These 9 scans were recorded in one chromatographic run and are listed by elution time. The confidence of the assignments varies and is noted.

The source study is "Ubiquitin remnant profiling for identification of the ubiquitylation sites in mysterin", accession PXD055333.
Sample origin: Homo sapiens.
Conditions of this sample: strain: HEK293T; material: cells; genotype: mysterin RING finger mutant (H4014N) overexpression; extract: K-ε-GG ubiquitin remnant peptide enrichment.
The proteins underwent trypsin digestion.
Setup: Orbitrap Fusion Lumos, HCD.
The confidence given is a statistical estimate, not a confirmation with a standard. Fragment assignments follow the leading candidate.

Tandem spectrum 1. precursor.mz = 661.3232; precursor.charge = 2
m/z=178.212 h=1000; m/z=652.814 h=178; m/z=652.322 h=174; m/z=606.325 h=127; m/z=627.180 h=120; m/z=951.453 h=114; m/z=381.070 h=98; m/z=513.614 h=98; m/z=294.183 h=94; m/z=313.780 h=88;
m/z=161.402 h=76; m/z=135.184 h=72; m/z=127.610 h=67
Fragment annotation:
mz,ion
652.814,precursor-NH3^2
652.322,precursor-H2O^2
606.325,y5
951.453,y8
294.183,y2
Top candidate: QK(gg)DTEPTNFK
Confidence: 0.90
Alternative assignments: none
Theoretical neutral mass: 1320.6310 Da; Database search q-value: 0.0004; Organism: Homo sapiens

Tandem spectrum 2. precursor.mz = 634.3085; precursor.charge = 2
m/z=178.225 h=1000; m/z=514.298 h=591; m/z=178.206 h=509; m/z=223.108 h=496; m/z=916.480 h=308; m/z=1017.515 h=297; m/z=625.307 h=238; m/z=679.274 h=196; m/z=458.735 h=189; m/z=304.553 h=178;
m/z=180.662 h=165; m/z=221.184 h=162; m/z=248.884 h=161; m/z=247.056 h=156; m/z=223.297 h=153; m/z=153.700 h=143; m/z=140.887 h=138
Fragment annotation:
mz,ion
514.298,y4
223.108,a2
916.480,y6
1017.515,y7
625.307,precursor-H2O^2
458.735,y6^2
Top candidate: SYTC(cam)K(gg)PLER
Confidence: 0.90
Alternative assignments: none
Theoretical neutral mass: 1266.6027 Da; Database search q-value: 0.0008; Organism: Homo sapiens

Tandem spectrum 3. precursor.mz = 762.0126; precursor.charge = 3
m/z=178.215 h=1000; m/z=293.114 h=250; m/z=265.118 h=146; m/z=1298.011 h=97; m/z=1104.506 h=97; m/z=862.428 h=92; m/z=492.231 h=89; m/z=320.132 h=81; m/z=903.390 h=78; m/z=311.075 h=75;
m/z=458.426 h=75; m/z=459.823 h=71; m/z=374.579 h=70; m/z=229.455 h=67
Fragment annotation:
mz,ion
293.114,b2
265.118,a2
1104.506,y9
862.428,y7
492.231,y4
Top candidate: YEVSK(gg)SENENQEQIEESK
Confidence: 0.60
Alternative assignments: something unlisted (confidence 0.40)

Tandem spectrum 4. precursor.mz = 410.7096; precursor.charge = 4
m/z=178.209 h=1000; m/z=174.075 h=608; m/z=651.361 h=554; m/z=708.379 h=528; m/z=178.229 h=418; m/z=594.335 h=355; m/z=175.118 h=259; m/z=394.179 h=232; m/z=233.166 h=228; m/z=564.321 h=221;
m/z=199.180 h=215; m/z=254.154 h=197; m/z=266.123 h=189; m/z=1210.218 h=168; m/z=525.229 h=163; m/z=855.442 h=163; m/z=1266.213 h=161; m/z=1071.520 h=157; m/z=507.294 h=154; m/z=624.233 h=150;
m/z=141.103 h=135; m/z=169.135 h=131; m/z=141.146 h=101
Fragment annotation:
mz,ion
651.361,y4
708.379,y5
175.118,y1
394.179,internal GHAQ
233.166,a2
564.321,y3
266.123,internal GHA
855.442,y6
Top candidate: FLGHAQMFGSFK(gg)R
Confidence: 0.90
Alternative assignments: none
Theoretical neutral mass: 1638.8089 Da; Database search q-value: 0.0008; Organism: Homo sapiens

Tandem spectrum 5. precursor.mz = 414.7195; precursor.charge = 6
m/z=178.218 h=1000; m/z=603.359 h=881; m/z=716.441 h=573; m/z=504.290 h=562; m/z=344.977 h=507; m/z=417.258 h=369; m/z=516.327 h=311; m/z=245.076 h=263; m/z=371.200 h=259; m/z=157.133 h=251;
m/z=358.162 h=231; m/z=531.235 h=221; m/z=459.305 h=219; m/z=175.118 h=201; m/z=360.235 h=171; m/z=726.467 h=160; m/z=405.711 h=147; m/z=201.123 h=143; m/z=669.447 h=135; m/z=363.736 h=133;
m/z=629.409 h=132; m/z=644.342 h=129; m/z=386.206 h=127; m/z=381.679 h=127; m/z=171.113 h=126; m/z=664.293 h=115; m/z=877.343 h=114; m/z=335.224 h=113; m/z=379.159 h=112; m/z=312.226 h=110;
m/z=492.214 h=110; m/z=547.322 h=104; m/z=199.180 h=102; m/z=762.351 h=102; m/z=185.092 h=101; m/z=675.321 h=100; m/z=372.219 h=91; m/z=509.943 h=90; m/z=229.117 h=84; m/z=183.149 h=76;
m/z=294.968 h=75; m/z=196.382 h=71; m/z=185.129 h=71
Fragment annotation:
mz,ion
417.258,y2
516.327,y3
157.133,a2
358.162,internal DLE
531.235,b10^2
175.118,y1
726.467,y5
363.736,y5^2
629.409,y4
381.679,b7^2
762.351,b7
675.321,b6
185.129,b2
Top candidate: AISHEHSPSDLEAHFVPLVK(gg)R
Confidence: 0.90
Alternative assignments: none
Theoretical neutral mass: 2482.2717 Da; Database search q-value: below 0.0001; Organism: Homo sapiens

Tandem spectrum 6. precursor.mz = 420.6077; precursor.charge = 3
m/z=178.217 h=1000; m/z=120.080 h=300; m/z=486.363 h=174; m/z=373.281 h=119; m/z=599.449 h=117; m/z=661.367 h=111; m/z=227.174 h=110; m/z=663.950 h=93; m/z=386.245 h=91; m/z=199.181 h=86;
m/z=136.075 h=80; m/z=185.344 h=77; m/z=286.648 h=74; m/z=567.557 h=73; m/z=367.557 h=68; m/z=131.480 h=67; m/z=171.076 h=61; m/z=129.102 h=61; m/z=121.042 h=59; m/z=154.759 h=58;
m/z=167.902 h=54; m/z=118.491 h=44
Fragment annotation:
mz,ion
120.080,F immonium
486.363,y4
373.281,y3
599.449,y5
661.367,b7
129.102,y1-H2O
Top candidate: KSAVAGFLLLLK
Confidence: 0.90
Alternative assignments: none
Theoretical neutral mass: 1258.8013 Da; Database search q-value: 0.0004; Organism: Homo sapiens

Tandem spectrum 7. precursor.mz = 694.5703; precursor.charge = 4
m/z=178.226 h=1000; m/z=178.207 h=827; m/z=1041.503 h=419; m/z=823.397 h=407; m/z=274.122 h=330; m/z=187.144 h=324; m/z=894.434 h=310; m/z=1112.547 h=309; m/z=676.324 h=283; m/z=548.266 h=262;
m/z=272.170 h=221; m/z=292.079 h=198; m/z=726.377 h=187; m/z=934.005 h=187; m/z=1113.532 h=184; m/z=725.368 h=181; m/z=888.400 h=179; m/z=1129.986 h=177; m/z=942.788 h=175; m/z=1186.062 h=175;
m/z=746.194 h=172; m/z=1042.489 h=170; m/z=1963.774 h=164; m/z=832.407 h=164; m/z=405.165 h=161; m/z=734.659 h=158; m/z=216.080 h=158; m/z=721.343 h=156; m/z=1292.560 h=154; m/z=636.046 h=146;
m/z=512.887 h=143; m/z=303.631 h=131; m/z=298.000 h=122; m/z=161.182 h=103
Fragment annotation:
mz,ion
1041.503,y9
823.397,y7
274.122,b2
894.434,y8
1112.547,y10
676.324,y6
548.266,y5
1186.062,y19^2
405.165,b3
1292.560,b10
Top candidate: IC(cam)MLTFEHEMEK(gg)AFAFQASQDK
Confidence: 0.90
Alternative assignments: none
Theoretical neutral mass: 2774.2502 Da; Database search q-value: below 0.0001; Organism: Homo sapiens

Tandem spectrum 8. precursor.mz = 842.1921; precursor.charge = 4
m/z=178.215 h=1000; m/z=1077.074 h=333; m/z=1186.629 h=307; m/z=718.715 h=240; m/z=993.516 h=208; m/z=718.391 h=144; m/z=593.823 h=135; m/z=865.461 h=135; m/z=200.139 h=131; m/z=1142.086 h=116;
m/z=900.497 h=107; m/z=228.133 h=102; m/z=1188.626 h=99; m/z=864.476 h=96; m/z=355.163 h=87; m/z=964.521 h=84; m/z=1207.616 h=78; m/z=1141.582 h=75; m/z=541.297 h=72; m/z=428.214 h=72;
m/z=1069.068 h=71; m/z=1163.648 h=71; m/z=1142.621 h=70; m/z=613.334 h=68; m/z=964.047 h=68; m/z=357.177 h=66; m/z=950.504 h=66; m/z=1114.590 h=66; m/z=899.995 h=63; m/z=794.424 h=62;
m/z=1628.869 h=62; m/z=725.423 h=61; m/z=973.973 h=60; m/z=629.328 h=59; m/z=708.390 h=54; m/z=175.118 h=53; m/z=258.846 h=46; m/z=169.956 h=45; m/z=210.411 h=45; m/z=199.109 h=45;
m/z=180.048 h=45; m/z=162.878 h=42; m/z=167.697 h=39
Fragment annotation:
mz,ion
1077.074,y18^2
1186.629,y9
718.391,y18^3
593.823,y9^2
200.139,a2
1142.086,y19^2+i
900.497,y15^2+i
228.133,b2
864.476,y14^2
355.163,internal PEQ
1141.582,y19^2
541.297,b5
428.214,b4
357.177,b3
899.995,y15^2
1628.869,y13
725.423,b7
708.390,b7-NH3
175.118,y1
Top candidate: NLEALALDLMEPEQAVDLTLPK(gg)VEAMNKR
Confidence: 0.45
Alternative assignments: NLEALALDLMEPEQAVDLTLPKVEAMNK(gg)R (confidence 0.40)
Organism: Homo sapiens

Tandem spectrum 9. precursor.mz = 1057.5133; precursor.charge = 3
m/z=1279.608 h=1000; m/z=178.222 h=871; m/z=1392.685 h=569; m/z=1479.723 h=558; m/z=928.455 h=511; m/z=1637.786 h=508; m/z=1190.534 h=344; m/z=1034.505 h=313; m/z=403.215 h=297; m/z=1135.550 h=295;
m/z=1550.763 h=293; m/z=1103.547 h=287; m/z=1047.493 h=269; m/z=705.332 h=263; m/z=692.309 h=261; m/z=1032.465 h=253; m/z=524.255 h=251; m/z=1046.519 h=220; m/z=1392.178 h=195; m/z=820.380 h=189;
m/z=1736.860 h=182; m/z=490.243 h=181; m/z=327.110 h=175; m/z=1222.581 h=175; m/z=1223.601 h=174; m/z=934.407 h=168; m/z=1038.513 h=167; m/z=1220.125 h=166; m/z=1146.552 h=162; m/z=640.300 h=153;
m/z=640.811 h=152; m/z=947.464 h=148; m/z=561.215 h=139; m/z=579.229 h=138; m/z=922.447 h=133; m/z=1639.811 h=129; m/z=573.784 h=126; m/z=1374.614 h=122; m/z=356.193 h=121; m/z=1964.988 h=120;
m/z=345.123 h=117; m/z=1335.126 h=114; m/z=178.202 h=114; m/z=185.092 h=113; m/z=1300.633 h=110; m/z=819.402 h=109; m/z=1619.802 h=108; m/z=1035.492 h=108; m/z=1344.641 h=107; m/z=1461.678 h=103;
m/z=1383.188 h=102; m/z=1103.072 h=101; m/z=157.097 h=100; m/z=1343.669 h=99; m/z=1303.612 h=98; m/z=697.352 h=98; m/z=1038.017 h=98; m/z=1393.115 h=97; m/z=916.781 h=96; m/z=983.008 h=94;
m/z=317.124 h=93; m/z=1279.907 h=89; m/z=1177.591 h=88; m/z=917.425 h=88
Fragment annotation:
mz,ion
1279.608,y11
1392.685,y12
1479.723,y13
928.455,y25^3
1637.786,y15
1190.534,b10-NH3
1034.505,y8
403.215,y3
1135.550,y9
1550.763,y14
705.332,y6
692.309,internal PSC(cam)SFI
1046.519,y19^2
1392.178,y25^2
1736.860,y16
490.243,y4
327.110,internal PSC(cam)-H2O
1222.581,y10
1038.513,y19-NH3^2+i
1220.125,y22^2
640.300,y11^2
947.464,y7
356.193,internal IQN
345.123,internal PSC(cam)
1335.126,y24-NH3^2
185.092,internal PS
819.402,y15^2
1619.802,y15-H2O
1383.188,y25-H2O^2
1103.072,y20^2
157.097,internal PS-CO
1343.669,y24^2
1038.017,y19-NH3^2
Top candidate: (pyro)-QLYPSC(cam)SFIQNLVSASLGSTSK(gg)NTSPMR
Confidence: 0.99
Alternative assignments: none
Theoretical neutral mass: 3169.5172 Da; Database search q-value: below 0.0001; Organism: Homo sapiens